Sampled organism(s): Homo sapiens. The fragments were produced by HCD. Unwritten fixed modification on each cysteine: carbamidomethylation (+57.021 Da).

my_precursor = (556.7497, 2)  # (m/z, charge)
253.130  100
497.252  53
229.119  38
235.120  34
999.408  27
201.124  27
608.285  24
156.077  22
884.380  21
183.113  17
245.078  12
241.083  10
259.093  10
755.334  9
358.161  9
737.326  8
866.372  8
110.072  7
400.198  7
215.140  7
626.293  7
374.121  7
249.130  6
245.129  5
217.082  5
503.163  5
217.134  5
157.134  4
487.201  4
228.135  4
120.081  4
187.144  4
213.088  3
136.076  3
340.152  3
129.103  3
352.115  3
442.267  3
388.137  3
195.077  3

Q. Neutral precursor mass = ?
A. It comes to 1111.485 Da, via (m/z − 1.00728) × 2.

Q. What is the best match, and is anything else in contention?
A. LDEQ(deam)EPFPH, 99%

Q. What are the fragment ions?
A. immonium H 110.072; immonium F 120.081; y1 156.077; a2 201.124; internal DE-28 217.082; internal PF-28 217.134; b2 229.119; y2-18 235.120; internal EQ(deam)-18 241.083; internal DE 245.078; internal PF 245.129; y4^2+ 249.130; y2 253.130; internal EQ(deam) 259.093; b3-18 340.152; b3 358.161; internal DEQ(deam) 374.121; internal EQ(deam)E 388.137; y3 400.198; b4 487.201; y4 497.252; internal DEQ(deam)E 503.163; y5-18 608.285; y5 626.293; y6-18 737.326; y6 755.334; y7-18 866.372; y7 884.380; y8 999.408

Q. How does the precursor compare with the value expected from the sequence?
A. Calculated m/z: 556.7484; error: +2.4 ppm.

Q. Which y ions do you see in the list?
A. y1, y2, y3, y4, y5, y6, y7 and y8.